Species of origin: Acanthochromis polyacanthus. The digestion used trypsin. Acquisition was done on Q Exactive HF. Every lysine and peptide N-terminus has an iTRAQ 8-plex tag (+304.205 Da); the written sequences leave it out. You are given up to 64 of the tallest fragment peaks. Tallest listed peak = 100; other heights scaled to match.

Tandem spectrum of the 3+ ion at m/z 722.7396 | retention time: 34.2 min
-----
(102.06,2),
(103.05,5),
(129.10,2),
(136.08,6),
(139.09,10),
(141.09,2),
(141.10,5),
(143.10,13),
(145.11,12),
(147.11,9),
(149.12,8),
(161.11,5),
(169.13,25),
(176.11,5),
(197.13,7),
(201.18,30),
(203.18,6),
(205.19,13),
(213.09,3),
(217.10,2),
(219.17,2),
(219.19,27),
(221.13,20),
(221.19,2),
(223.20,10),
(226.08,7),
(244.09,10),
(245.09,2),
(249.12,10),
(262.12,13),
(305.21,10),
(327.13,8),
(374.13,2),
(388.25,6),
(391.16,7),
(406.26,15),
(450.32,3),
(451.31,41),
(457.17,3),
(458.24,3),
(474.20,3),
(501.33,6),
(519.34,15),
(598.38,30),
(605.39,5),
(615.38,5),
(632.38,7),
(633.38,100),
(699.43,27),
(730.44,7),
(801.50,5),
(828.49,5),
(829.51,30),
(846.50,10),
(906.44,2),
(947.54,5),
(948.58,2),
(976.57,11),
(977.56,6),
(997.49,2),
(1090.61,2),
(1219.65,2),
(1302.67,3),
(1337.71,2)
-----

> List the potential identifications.
1. TLNPVFNETFTFK | very strong

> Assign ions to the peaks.
y1 451.31; y2 598.38; y3 699.43; y4 846.50; y5 947.54; y8 1337.71; b1 406.26; b2 519.34; b3 633.38; b4 730.44; b5 829.51; b6 976.57; b7 1090.61; b8 1219.65; y4-H2O 828.49; b2-H2O 501.33; b3-H2O 615.38; a3 605.39; a5 801.50; a6 948.58; int. PV-CO 169.13; int. PV 197.13; int. TF-CO 221.13; int. NE-H2O 226.08; int. NE 244.09; int. TF 249.12; int. FN 262.12; int. FNE 391.16; Imm-E 102.06; cleaved tag 305.21

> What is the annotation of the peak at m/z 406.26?
The signal at m/z 406.26 corresponds to b1, namely the first residue (T), charge 1+.

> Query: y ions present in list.
y1, y2, y3, y4, y5 and y8.

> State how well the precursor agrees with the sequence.
Theoretical m/z 722.7400; mass error -0.6 ppm.

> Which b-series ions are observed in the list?
b1, b2, b3, b4, b5, b6, b7 and b8.